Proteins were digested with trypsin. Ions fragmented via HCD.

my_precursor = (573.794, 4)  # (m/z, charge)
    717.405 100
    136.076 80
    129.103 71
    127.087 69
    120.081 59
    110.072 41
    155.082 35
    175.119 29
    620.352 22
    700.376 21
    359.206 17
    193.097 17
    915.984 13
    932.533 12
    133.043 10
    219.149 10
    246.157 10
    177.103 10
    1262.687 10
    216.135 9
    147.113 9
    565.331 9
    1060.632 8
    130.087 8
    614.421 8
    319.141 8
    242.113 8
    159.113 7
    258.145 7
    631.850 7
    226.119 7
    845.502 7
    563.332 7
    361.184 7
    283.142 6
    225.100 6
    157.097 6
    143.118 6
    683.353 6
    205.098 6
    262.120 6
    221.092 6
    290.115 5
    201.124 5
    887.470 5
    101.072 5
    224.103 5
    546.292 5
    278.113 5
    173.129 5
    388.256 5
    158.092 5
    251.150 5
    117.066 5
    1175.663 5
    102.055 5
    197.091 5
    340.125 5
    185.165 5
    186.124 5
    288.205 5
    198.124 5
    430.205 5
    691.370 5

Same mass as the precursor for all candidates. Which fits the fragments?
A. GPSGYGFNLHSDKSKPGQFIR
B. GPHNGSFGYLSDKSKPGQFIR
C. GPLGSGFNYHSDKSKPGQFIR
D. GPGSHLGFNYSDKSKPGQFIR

Answer: A
Matching the b and y ions to the spectrum gives 17 for A, 13 for B, 14 for C and 13 for D.

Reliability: very high
Peaks accounted for:
101.072 imm Q
110.072 imm H
120.081 imm F
127.087 a(2)
136.076 imm Y
155.082 b(2)
158.092 y(1)-NH3
175.119 y(1)
177.103 int(GF-CO)
193.097 int(GY-CO)
198.124 int(KS-H2O)
205.098 int(GF)
216.135 int(KS)
221.092 int(GY)
224.103 b(3)-H2O
225.100 int(HS)
242.113 b(3)
251.150 int(LH)
262.120 int(FN)
278.113 int(GYG)
283.142 int(PGQ)
288.205 y(2)
319.141 int(GFN)
340.125 int(HSD)
359.206 y(6)(2+)
563.332 y(4)
620.352 y(5)
631.850 y(11)(2+)
691.370 y(12)-H2O(2+)
700.376 y(12)(2+)
717.405 y(6)
845.502 y(7)
887.470 y(15)(2+)
915.984 y(16)(2+)
932.533 y(8)
1060.632 y(9)
1175.663 y(10)
1262.687 y(11)